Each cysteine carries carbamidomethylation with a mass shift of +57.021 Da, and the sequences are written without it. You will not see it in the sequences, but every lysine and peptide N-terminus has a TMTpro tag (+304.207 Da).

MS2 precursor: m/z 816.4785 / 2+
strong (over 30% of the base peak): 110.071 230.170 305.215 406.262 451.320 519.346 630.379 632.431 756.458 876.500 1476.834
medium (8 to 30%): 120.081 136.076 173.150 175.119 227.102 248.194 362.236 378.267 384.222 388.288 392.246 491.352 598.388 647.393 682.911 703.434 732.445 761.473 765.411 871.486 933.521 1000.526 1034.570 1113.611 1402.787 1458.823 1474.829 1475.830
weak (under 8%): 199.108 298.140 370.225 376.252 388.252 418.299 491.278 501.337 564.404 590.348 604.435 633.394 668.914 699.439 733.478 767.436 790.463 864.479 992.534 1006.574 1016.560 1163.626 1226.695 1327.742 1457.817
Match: TLLEDGTFK (confident)
Modifications: only the fixed ones; Formula: C62[13C]14H124N12[15N]4O22; Calculated mass: 1630.9427 Da; Bond coverage: 8 of 8; Source protein: NmrA-like family domain-containing protein 1 (NMRAL1, Q9HBL8); Protein positions: 23-31; Neutral mass: 1630.942 Da; Residues the ladder does not order: none
Peaks accounted for: 120.081 (Imm-F), 305.215 (intact tag), 378.267 (a1), 406.262 (b1), 451.320 (y1), 491.352 (a2), 501.337 (b2-H2O), 519.346 (b2), 598.388 (y2), 604.435 (a3), 632.431 (b3), 699.439 (y3), 733.478 (a4), 756.458 (y4), 761.473 (b4), 871.486 (y5), 876.500 (b5), 933.521 (b6), 1000.526 (y6), 1006.574 (a7), 1016.560 (b7-H2O), 1034.570 (b7), 1113.611 (y7), 1163.626 (b8-H2O), 1226.695 (y8)

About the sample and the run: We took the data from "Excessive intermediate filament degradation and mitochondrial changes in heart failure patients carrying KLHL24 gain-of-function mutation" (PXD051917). Sampled organism(s): Homo sapiens. Enzyme used for proteolysis: trypsin. Precursors were fragmented using HCD; instrument: Orbitrap Exploris 480.